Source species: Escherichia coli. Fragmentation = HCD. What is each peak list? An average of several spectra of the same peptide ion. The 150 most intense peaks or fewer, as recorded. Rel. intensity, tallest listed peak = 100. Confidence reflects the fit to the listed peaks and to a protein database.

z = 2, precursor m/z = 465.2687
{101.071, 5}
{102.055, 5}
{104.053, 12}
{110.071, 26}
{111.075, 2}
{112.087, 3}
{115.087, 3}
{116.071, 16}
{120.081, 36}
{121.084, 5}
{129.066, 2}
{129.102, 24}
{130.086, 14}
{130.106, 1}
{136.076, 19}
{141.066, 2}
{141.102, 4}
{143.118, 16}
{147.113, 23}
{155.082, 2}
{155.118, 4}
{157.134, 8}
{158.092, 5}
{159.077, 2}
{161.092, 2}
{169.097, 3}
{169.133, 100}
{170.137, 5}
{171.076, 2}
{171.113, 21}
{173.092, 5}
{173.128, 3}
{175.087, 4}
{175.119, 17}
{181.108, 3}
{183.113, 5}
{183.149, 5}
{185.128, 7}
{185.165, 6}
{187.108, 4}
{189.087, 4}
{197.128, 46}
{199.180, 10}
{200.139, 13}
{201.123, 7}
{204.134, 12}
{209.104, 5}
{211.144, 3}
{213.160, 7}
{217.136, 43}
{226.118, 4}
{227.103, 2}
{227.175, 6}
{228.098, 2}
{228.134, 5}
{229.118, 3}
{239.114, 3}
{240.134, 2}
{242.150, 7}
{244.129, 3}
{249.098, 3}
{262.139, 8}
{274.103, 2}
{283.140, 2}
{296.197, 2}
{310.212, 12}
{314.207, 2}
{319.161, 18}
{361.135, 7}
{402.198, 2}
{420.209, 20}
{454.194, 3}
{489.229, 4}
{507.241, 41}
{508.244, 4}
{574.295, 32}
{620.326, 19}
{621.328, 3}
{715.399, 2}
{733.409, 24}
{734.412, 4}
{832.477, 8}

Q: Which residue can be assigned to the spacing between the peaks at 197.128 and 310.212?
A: The match is leucine or isoleucine (L/I): gap 113.084, residue mass 113.084.

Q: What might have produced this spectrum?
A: PVLISTGDK
Confidence: 0.99

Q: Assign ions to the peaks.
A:
129.102  y1-H2O
130.086  y1-NH3
130.106  y1-H2O iso1
141.066  internal-TG-H2O
147.113  y1
159.077  internal-TG
161.092  internal-ST-CO
169.133  a2
170.137  a2 iso1
171.076  internal-ST-H2O
173.128  internal-IS-CO
183.113  internal-IS-H2O
185.165  internal-VL-CO
189.087  internal-ST
197.128  b2
199.180  internal-LI-CO
201.123  internal-IS
213.160  internal-VL
227.175  internal-LI
244.129  y2-H2O
262.139  y2
274.103  internal-TGD
296.197  internal-LIS-H2O
310.212  b3
314.207  internal-LIS
319.161  y3
361.135  internal-STGD
402.198  y4-H2O
420.209  y4
489.229  y5-H2O
507.241  y5
508.244  y5 iso1
620.326  y6
621.328  y6 iso1
715.399  y7-H2O
733.409  y7
734.412  y7 iso1
832.477  y8

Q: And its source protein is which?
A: DNA polymerase I (polA, P00582), residues 131 to 139.

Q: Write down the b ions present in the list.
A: b2 and b3.